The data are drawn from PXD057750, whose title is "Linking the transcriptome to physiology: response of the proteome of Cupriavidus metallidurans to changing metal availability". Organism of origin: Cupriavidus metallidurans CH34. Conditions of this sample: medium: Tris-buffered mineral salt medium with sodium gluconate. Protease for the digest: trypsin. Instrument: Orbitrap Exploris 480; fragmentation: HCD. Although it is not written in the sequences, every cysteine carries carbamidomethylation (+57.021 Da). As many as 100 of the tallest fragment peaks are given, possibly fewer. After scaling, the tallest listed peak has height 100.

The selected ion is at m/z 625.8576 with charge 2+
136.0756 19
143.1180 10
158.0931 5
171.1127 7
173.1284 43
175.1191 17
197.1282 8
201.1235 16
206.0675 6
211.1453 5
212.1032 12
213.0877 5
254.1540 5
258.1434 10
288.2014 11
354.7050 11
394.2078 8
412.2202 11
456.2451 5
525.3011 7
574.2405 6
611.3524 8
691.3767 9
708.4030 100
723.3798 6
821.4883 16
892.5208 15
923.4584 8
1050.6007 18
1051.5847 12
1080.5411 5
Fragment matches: 158.0931 = y1-17; 173.1284 = a2; 175.1191 = y1; 201.1235 = b2; 211.1453 = internal LP; 258.1434 = b3; 288.2014 = y2; 354.7050 = y6^2; 412.2202 = b5-18; 525.3011 = b6-18; 611.3524 = y5; 691.3767 = y6-17; 708.4030 = y6; 821.4883 = y7; 892.5208 = y8; 1050.6007 = y10
Putative peptide: TVGTALPPPELR
ID confidence: firm, 99%
Molecular formula: C56H95N15O17
Calculated mass: 1249.7030 Da
Error: -1.9 ppm
Bond coverage: 8 of 11
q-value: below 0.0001
Source protein: 4-diphosphocytidyl-2-C-methyl-D-erythritol kinase (ispE, Q1LRQ0)
Taxon: Cupriavidus metallidurans
Order not fixed by the main ion series: T1-V2, P8-E10